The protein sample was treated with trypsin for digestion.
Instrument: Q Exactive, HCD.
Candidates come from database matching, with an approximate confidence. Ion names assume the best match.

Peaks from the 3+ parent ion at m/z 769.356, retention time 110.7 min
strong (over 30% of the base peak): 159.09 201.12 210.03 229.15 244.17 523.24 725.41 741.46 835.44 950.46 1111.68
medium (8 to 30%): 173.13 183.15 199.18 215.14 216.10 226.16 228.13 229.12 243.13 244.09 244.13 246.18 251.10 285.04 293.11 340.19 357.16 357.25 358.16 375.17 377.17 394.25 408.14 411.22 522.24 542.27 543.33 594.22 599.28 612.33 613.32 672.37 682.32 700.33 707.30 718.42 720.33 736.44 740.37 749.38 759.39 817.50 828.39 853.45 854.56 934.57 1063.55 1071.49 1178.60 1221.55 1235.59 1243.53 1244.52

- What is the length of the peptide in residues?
  20 residues long.

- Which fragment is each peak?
  159.09: immonium W; 226.16: y2-18; 244.17: y2; 340.19: int(PIE); 357.25: y3; 408.14: int(DYE); 411.22: b4; 542.27: b5; 543.33: y4; 594.22: int(DYEW); 599.28: b6; 672.37: y5; 682.32: b7-18; 700.33: b7; 828.39: b8; 835.44: y6; 950.46: y7; 1063.55: y8; 1071.49: b10; 1235.59: y10; 1243.53: b12

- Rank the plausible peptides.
  1) APIEMGTQQDGDIDYEWLPK | 90%

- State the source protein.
  Translocon-associated protein subunit alpha (NEMVEDRAFT_v1g90748, A7RRI8), residues 244 to 263.

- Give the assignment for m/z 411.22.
  Ion b4 is the peak at m/z 411.22: the first 4 residues (APIE), charge 1+.

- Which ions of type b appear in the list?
  b4, b5, b6, b7, b8, b10 and b12.

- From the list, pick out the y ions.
  y2, y3, y4, y5, y6, y7, y8 and y10.